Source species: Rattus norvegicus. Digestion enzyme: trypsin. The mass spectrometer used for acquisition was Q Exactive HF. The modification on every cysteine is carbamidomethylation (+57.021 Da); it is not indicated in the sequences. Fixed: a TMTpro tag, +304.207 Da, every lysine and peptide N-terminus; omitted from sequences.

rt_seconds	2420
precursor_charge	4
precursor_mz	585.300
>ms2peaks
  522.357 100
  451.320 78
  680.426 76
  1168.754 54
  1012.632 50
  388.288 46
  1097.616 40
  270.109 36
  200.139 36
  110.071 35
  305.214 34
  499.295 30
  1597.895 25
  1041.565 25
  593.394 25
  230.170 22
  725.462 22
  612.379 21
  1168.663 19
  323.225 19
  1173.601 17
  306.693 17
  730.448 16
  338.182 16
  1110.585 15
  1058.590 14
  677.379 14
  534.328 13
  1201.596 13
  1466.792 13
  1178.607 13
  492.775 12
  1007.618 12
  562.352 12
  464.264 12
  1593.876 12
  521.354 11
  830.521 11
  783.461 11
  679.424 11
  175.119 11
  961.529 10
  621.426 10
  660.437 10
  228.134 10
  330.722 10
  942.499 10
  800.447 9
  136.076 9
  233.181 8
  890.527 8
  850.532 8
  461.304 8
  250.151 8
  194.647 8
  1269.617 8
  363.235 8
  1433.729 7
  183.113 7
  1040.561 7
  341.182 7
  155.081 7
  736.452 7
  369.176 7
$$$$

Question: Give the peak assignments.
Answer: H immonium (110.071), b2^2 (250.151), PGD internal (270.109), tag ion (305.214), b3^2 (306.693), b4^2 (363.235), PGDV internal (369.176), y1 (451.320), b6^2 (464.264), b7^2 (492.775), b2 (499.295), y2 (522.357), b3 (612.379), y3 (621.426), b4 (725.462), y4 (736.452), y6 (890.527), b8 (1041.565), a9 (1173.601), b9 (1201.596)

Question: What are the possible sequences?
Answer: GHIISDGGCSCPGDVAK (confidence 99%)

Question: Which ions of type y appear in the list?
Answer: y1, y2, y3, y4 and y6.

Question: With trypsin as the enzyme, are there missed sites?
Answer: None were missed.

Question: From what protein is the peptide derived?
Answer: GMP reductase (Gmpr2, A0A0G2JX25), residues 214 to 230.